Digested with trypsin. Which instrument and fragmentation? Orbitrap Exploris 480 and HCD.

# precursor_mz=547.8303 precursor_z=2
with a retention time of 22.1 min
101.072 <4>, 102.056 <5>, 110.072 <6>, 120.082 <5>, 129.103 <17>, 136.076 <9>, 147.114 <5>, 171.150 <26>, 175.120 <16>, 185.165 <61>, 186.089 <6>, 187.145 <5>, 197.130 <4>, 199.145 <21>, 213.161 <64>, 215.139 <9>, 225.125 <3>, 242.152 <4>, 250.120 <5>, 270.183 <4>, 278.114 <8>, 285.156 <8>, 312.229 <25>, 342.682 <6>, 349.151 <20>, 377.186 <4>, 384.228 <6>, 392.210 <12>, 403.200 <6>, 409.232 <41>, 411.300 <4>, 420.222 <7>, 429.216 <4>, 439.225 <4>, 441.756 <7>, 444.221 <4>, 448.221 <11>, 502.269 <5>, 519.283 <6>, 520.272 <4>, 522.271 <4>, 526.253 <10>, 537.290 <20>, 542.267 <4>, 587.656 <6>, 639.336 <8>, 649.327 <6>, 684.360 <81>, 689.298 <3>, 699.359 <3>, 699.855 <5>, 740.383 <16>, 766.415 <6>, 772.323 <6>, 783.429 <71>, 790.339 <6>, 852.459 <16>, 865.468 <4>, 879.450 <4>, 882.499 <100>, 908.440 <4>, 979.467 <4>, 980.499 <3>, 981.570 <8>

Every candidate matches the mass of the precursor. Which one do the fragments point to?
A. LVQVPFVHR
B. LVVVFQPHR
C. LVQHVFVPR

B, which is LVVVFQPHR.

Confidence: 0.99
Annotated peaks: Imm-Q (101.072); Imm-H (110.072); Imm-F (120.082); VV-CO internal (171.150); y1+ (175.120); a2+ (185.165); VV internal (199.145); b2+ (213.161); b3+ (312.229); y5++ (342.682); y3+ (409.232); b4+ (411.300); y7++ (441.756); y4-H2O+ (519.283); y4-NH3+ (520.272); y4+ (537.290); y5+ (684.360); y6+ (783.429); y7-NH3+ (865.468); y7+ (882.499); y8+ (981.570)
Another precursor seems to contribute: KNEMEGTITLSYEK (3+, m/z 548.27): y1+ (147.114); y4+ (526.253); y5+ (639.336); b6+ (689.298); y6+ (740.383); b7+ (790.339)